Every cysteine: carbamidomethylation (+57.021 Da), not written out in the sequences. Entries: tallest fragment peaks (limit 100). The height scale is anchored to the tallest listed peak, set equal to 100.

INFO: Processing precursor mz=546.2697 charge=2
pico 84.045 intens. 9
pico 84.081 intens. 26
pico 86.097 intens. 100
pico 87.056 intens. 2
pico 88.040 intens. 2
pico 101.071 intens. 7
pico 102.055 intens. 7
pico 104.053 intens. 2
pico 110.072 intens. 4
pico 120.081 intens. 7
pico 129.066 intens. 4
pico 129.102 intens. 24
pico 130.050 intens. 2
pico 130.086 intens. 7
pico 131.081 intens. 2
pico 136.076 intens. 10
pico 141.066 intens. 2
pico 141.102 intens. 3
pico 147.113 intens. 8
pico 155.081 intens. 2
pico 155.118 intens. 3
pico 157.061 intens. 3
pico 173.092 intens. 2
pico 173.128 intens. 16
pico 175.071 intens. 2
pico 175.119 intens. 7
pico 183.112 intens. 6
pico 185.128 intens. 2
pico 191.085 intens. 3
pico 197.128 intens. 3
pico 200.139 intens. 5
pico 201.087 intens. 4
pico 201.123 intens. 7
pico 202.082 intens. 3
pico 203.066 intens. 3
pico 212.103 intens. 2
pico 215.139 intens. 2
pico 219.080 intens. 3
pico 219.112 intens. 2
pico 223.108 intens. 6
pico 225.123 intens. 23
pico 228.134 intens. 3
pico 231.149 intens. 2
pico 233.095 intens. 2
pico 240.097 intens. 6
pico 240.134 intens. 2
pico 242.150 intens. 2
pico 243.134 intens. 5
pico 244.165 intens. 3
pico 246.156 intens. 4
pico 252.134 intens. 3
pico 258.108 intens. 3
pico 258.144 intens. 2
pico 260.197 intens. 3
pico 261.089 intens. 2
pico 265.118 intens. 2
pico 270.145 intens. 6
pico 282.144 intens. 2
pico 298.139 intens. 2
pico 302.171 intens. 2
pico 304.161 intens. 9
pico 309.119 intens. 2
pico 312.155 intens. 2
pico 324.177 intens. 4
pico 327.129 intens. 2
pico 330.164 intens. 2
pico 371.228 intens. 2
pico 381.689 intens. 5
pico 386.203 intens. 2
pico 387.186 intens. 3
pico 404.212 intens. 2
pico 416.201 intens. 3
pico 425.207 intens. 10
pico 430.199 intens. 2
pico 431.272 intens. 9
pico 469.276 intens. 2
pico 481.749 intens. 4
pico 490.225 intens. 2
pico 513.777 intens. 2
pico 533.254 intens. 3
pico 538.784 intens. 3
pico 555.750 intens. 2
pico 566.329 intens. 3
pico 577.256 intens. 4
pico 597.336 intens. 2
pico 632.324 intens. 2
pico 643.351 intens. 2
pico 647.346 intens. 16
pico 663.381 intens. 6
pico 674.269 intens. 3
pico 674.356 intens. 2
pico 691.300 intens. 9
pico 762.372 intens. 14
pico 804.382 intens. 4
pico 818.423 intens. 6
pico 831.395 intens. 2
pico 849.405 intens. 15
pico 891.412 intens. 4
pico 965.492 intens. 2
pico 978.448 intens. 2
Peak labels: [(175.119, "y(1) +R"), (304.161, "y(2) +E"), (490.225, "y(4) +AD"), (577.256, "y(5) +S"), (691.300, "y(6) +N"), (804.382, "y(7) +I"), (891.412, "y(8) +S"), (978.448, "y(9) +S"), (201.123, "b(2) +LS"), (674.269, "y(6)-NH3"), (183.112, "b(2)-H2O"), (270.145, "b(3)-H2O"), (173.128, "a(2)"), (386.203, "internal INSA"), (84.045, "imm. E-H2O"), (86.097, "imm. L/I"), (87.056, "imm. N"), (88.040, "imm. D"), (102.055, "imm. E")]
Candidates, best first:
#1 LSSINSADER (0.99)
Mass error: -0.6 ppm | Protein match: Eukaryotic translation initiation factor 4B (EIF4B, A0A671XHA2) | Protein positions: 541-550 | Neutral mass: 1090.525 Da

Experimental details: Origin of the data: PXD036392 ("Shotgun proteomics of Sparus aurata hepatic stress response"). Material from Sparus aurata was analysed. The proteins were cleaved with trypsin. What were the spectra measured on? Q Exactive.